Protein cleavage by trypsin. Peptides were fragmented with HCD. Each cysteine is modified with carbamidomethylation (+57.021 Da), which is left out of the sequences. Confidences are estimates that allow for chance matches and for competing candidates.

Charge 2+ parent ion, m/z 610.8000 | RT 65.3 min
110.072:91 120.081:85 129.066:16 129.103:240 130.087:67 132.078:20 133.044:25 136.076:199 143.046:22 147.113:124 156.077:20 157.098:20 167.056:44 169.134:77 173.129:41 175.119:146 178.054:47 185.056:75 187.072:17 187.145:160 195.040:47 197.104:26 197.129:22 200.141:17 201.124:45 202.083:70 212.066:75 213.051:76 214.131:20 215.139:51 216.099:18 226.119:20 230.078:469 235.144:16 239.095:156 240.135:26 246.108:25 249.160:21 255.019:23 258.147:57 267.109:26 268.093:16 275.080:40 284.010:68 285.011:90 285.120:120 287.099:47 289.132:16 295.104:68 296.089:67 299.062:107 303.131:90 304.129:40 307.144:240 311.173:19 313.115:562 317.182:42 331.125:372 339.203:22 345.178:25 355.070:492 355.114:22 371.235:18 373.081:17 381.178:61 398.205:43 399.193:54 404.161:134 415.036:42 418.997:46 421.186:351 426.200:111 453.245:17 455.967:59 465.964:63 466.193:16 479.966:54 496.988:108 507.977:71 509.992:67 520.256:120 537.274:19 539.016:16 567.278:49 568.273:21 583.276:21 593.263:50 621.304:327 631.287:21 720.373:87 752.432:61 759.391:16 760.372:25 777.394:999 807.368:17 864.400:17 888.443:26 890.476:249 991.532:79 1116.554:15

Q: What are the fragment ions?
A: 147.113 y1, 307.144 y2, 421.186 y3, 520.256 y4, 621.304 y5, 720.373 y6, 777.394 y7, 890.476 y8, 991.532 y9, 230.078 b2, 331.125 b3, 129.103 y1-H2O, 130.087 y1-NH3, 289.132 y2-H2O, 404.161 y3-NH3, 759.391 y7-H2O, 760.372 y7-NH3, 212.066 b2-H2O, 213.051 b2-NH3, 313.115 b3-H2O, 426.200 b4-H2O, 583.276 b6-NH3, 202.083 a2, 303.131 a3, 157.098 GV internal, 173.129 VT-CO internal, 187.145 TI-CO internal, 197.129 TI-H2O internal, 201.124 VT internal, 215.139 TI internal, 216.099 NT internal, 240.135 GVT-H2O internal, 258.147 GVT internal, 275.080 NC internal, 133.044 immonium C(cam)

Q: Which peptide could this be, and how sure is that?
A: DNTIGVTVNCK
Conf.: almost certain

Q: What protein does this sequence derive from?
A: Zinc finger protein 536 (ZNF536, O15090), residues 1032 to 1042.

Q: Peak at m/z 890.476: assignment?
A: m/z 890.476, ion y8, the last 8 residues (IGVTVNCK), charge 1+.

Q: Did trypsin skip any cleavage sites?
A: No site was missed.